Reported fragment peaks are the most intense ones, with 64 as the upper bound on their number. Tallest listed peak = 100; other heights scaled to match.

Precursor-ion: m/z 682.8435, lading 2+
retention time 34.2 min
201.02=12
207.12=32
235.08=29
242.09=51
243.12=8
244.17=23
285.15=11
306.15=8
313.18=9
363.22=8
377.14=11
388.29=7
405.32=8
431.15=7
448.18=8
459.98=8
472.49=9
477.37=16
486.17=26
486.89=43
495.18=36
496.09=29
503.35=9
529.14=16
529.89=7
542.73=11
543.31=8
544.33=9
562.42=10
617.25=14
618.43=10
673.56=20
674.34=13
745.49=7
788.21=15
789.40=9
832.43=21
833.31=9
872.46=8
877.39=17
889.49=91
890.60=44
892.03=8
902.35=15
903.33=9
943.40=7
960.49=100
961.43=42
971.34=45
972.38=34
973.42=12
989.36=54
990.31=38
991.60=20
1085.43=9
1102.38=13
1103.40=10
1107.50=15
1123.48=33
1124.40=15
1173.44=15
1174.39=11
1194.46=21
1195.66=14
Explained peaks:
y(9)	960.49
y(8)	889.49
b(3)	242.09
y(8) 13C	890.60
y(9) 13C	961.43
y(10)	1123.48
y(7)	832.43
y(11)	1194.46
y(10) 13C	1124.40
y(5)	617.25
a(4)	377.14
y(10)++	562.42
y(7) 13C	833.31
y(4)	503.35
a(5)	448.18
b(4)	405.32
y(8)-NH3	872.46
y(3)	388.29
y(6)	745.49
y(9)-NH3	943.40
Likeliest peptide: GIAYAGSQNDQIK
Match confidence: 99%
Chemical formula: C58H93N17O21
Matched intensity: 40%
Cleavages seen: 9 of 12
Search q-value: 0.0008
Termini: one end was not made by the enzyme
Stretches of unproven order: G1-I2, Q11-K13

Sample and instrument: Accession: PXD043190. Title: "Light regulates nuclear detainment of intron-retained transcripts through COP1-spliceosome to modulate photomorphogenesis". Sample from Arabidopsis thaliana. Experimental condition: genotype: DCS5 overexpression (YFP tag); treatment: immunoprecipitation bait DCS5 (YFP tag). Cleavage enzyme: trypsin. The fragmentation method was HCD, and the measurements were made on Orbitrap Fusion. Fragment masses are of low resolution, good to about 0.5 m/z.